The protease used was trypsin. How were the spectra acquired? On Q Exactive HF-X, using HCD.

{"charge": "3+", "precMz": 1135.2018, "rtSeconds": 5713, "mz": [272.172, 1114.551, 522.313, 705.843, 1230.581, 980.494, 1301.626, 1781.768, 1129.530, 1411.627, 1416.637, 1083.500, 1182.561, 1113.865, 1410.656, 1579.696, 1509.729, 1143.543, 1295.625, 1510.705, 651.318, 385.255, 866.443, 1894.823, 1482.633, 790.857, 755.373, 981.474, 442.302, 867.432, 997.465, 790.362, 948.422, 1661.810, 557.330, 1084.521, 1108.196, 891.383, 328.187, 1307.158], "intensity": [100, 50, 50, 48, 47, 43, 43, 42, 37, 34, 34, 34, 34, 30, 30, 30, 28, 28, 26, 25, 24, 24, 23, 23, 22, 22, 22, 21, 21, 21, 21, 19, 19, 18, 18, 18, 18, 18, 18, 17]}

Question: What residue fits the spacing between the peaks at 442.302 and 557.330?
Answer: A residue mass of 115.027, that of aspartate (D), matches the observed gap of 115.028.

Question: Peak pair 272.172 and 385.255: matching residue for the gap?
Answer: Observed difference: 113.083. Matching residue: leucine or isoleucine (L/I). Residue mass: 113.084.

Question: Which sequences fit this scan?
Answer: KSLIDM(+15.99)YSEVLDVLSDYDASYNTQDHLPR
Assignment confidence: secure
Could also be: none close

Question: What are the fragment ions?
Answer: 272.172 = y(2); 328.187 = int. VLD; 385.255 = y(3); 442.302 = b(4); 522.313 = y(4); 557.330 = b(5); 651.318 = y(11)^2; 705.843 = b(12)^2; 755.373 = b(13)^2; 790.362 = y(13)^2; 790.857 = y(13)^2 M+1; 866.443 = y(7); 867.432 = b(7); 891.383 = y(15)^2; 980.494 = y(8); 997.465 = y(17)^2; 1083.500 = b(9); 1113.865 = precursor-CH4SO^3; 1129.530 = precursor-NH3^3; 1143.543 = y(9); 1182.561 = b(10); 1230.581 = y(10); 1301.626 = y(11); 1410.656 = b(12); 1416.637 = y(12); 1509.729 = b(13); 1579.696 = y(13); 1781.768 = y(15); 1894.823 = y(16)

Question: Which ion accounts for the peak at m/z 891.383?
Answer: m/z 891.383 is labelled y(15)^2, which refers to the last 15 residues (SDYDASYNTQDHLPR), charge 2+.